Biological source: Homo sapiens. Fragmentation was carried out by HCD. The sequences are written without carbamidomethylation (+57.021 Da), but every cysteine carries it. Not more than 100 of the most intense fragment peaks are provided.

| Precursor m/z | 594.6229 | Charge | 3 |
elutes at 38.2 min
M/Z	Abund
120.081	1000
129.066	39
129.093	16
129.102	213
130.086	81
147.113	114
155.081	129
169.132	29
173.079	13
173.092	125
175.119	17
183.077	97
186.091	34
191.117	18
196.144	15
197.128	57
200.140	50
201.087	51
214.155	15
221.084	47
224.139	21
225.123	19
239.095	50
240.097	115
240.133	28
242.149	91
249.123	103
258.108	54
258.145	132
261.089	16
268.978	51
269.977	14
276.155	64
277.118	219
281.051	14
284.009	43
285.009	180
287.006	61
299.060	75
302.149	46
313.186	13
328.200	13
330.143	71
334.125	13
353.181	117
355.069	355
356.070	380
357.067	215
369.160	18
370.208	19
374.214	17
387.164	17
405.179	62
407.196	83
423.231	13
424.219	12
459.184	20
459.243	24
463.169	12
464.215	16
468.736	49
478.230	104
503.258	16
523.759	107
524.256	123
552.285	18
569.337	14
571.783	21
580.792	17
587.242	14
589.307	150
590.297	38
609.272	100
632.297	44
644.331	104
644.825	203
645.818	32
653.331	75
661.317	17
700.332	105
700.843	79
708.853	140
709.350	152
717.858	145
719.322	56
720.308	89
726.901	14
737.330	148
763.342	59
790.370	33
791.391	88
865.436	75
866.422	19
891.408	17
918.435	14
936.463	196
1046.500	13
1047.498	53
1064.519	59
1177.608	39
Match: EAFEQLQAKKQMAME - 99%
Chemical formula: C76H124N20O25S2
Calculated mass: 1780.8488 Da
Precursor mass error: -1.1 ppm
Matched intensity: 54%
Order not fixed by the main ion series: E1-A2, A8-K9, K10-E15
Marked peaks:
120.081  imm(F)
277.118  internal FE
644.825  y11-NH3^2+
936.463  y8
709.350  y12-NH3^2+
589.307  y10^2+
737.330  y6
717.858  y12^2+
708.853  y12-H2O^2+
173.092  a2
524.256  y9-NH3^2+
240.097  internal EQ-H2O
523.759  y9-H2O^2+
700.332  b6-H2O
644.331  y11-H2O^2+
249.123  internal FE-CO
183.077  b2-H2O
242.149  internal QL
720.308  y6-NH3
791.391  y13^2+
653.331  y11^2+
330.143  b3-H2O
405.179  internal FEQ
1064.519  y9
719.322  y6-H2O
258.108  internal EQ
1047.498  y9-NH3
201.087  b2
200.140  internal AK
468.736  y8^2+
1177.608  y10
459.184  b4-H2O
370.208  internal QLQ
580.792  y10-NH3^2+
387.164  internal FEQ-H2O
261.089  y2-H2O
214.155  internal QL-CO
587.242  b5-H2O
334.125  internal MAM
328.200  internal QAK
313.186  internal LQA
463.169  y4-H2O